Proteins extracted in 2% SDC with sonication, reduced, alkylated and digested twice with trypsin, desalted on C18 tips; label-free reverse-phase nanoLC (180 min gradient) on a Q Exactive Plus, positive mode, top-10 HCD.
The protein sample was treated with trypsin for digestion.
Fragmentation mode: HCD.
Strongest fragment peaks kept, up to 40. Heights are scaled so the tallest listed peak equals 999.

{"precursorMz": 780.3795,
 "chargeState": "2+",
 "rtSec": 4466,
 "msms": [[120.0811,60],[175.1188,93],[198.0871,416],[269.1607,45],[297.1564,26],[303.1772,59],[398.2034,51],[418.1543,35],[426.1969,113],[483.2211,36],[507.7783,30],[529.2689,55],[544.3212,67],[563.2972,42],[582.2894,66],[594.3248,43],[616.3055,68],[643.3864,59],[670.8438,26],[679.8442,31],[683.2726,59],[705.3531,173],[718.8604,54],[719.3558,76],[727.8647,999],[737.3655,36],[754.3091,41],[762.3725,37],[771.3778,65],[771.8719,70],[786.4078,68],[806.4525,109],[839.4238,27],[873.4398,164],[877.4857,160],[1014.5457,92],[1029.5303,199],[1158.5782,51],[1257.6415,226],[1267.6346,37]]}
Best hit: (+57.02)-GSTDQHAYVQQLR [0.70]
Measured neutral mass: 1558.744 Da
Labelled peaks:
y10 1257.6415
y7 877.4857
y6 806.4525
y1 175.1188
y8 1014.5457
precursor-NH3(2+) 771.8719
y4 544.3212
precursor-H2O(2+) 771.3778
y5 643.3864
b6 683.2726
y9-NH3(2+) 563.2972
b7 754.3091
b4 418.1543
y11(2+) 679.8442
y8(2+) 507.7783
y11-H2O(2+) 670.8438